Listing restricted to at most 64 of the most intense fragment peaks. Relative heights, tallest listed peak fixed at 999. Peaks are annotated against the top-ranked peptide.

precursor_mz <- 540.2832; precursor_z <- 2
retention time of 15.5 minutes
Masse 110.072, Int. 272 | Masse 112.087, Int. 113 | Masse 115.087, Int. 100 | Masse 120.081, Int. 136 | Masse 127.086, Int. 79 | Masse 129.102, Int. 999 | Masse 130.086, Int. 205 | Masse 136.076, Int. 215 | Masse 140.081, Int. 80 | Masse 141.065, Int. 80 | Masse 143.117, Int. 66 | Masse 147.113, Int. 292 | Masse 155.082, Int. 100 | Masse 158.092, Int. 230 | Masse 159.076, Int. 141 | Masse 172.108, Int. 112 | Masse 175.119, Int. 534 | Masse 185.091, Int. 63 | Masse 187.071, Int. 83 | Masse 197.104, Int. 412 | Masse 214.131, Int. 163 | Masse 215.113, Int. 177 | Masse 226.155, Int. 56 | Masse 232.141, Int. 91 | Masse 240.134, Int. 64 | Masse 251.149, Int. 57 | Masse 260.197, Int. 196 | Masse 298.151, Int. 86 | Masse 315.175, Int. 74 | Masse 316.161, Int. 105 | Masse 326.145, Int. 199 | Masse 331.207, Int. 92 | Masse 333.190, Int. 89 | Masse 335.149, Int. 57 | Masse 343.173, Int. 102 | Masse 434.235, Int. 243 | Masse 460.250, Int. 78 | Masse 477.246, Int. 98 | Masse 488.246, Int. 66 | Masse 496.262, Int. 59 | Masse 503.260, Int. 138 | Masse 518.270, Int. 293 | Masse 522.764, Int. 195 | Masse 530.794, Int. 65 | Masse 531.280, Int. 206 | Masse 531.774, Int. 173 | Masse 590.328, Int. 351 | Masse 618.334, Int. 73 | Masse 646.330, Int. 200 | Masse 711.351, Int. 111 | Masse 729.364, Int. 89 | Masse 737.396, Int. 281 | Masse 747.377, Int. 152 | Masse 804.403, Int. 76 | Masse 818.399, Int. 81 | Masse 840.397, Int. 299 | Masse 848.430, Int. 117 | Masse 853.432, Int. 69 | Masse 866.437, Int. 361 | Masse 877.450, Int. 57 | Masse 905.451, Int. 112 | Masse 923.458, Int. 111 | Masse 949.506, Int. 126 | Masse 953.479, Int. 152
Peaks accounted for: 175.119 = y1 +R | 232.141 = y2 +G | 333.190 = y3 +T | 434.235 = y4 +T | 590.328 = y6 +GV | 737.396 = y7 +F | 866.437 = y8 +E | 214.131 = b2 +GR | 343.173 = b3 +E | 646.330 = b6 +FGV | 747.377 = b7 +T | 848.430 = b8 +T | 905.451 = b9 +G | 158.092 = y1-NH3 | 215.113 = y2-NH3 | 316.161 = y3-NH3 | 503.260 = y9-NH3 2+ | 197.104 = b2-NH3 | 326.145 = b3-NH3 | 729.364 = b7-H2O | 315.175 = a3 | 618.334 = a6 | 877.450 = a9 | 531.280 = precursor-H2O 2+ | 531.774 = precursor-NH3 2+ | 141.065 = internal TG-H2O | 159.076 = internal TG | 112.087 = imm(R-NH3) | 120.081 = imm(F)
Best candidate: GREFGVTTGR
Certainty: 99%
PTMs: none | Theoretical neutral mass: 1078.5520 Da | Intensity explained: 50% | From protein: Adenylosuccinate synthetase isozyme 2 (ADSS2, P30520) | Location: 325-334 | Organism: Homo sapiens

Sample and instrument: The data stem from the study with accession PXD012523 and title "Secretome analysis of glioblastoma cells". Source species: Homo sapiens. The sample: strain: LN308 glioblastoma cell line; material: conditioned medium (secretome); medium: serum-free DMEM; extract: ethanol-precipitated proteins, tryptic digest. Proteolysis was carried out with trypsin. Instrument = Q Exactive; fragmentation = HCD.